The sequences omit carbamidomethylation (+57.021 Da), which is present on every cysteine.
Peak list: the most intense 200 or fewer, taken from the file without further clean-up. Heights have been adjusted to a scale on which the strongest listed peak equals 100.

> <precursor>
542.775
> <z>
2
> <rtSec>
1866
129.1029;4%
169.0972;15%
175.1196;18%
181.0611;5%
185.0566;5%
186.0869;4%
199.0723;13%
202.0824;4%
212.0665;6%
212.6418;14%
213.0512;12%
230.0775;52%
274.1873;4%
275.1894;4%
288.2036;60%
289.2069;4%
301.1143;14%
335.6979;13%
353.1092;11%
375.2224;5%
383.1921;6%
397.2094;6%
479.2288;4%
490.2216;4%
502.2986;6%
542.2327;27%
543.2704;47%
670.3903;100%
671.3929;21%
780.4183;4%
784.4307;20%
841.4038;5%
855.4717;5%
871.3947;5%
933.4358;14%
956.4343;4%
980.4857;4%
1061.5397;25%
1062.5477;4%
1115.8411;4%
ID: DNANPAVDLR
Match confidence: high
PTMs: none
Formula: C44H73N15O17
Intensity explained: 62%
Bond coverage: 6 of 9
From protein: Peptidase, M24 family (BruAb1_1520, Q57BY6)
Protein positions: 90-99
Measured neutral mass: 1083.535 Da
Annotation:
mz,ion
169.10,int. PA
175.12,y1
186.09,int. NA
202.08,a2
212.07,b2-H2O
213.05,b2-NH3
230.08,b2
288.20,y2
289.21,y2 iso1
301.11,b3
335.70,y6²⁺
383.19,int. PAVD
502.30,y4
670.39,y6
671.39,y6 iso1
784.43,y7
855.47,y8

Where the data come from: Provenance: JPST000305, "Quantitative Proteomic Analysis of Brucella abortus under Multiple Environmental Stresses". Source organism: Brucella abortus. Brucella abortus was exposed for 3 h to seven single stresses (serum, nutrient starvation, acid/heat/salt/osmotic, peroxide/nitric oxide, oxygen deficiency, iron limitation, polymyxin B) and a combined multi-stress, then compared with a control grown in tryptic soy broth. Label-free proteomics quantified the proteome changes, with two biological and two technical replicates per condition. The sample: strain: 104-M; material: cells. The protease used was trypsin. Instrument: Q Exactive.